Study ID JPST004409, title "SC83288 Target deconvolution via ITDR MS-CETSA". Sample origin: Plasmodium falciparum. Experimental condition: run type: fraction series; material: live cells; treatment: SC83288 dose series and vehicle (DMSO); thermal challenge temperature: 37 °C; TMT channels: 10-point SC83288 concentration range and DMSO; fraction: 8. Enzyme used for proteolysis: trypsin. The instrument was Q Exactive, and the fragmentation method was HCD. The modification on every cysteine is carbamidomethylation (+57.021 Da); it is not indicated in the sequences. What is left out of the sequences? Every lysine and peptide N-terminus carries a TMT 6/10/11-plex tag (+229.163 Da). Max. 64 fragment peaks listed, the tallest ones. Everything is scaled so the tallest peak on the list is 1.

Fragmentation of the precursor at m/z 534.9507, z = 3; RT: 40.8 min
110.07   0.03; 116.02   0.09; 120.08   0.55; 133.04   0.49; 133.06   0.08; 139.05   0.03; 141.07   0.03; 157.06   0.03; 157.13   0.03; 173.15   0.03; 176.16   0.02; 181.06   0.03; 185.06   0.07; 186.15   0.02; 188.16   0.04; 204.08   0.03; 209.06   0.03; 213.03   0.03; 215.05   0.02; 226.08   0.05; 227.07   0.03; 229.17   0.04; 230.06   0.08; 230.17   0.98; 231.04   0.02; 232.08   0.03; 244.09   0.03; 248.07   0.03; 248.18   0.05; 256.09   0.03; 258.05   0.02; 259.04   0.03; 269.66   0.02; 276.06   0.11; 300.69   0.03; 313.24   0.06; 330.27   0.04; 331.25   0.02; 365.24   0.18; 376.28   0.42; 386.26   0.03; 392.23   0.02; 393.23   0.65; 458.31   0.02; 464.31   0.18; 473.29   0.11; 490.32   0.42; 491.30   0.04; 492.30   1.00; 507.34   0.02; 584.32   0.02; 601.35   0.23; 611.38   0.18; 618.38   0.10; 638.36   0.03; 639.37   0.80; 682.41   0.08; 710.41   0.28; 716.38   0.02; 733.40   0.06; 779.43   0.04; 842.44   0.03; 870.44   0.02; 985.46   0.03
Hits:
1) YVFACDQNK: 99%
PTMs: only the fixed ones
Chemical formula: C66[13C]8H113N15[15N]2O20S
Mass error: +1.6 ppm
Intensity explained: 84%
Bond coverage: 8 of 8
Protein: Elongation factor 1-gamma, putative (PF3D7_1338300, A0A5K1K967)
Protein positions: 192-200
Protein's organism: Plasmodium falciparum
Measured neutral mass: 1601.830 Da
Stretches of unproven order: none
Peak labels:
492.30,b2
230.17,intact tag
639.37,b3
393.23,b1
120.08,immonium F
133.04,immonium C(cam)
376.28,y1
490.32,y2
710.41,b4
601.35,y3-NH3
464.31,a2
611.38,a3
365.24,a1
276.06,internal CD
473.29,y2-NH3
618.38,y3
682.41,a4
733.40,y4
244.09,internal DQ
842.44,a5
204.08,internal AC-CO
248.07,internal CD-CO
985.46,b6
232.08,internal AC
716.38,y4-NH3
870.44,b5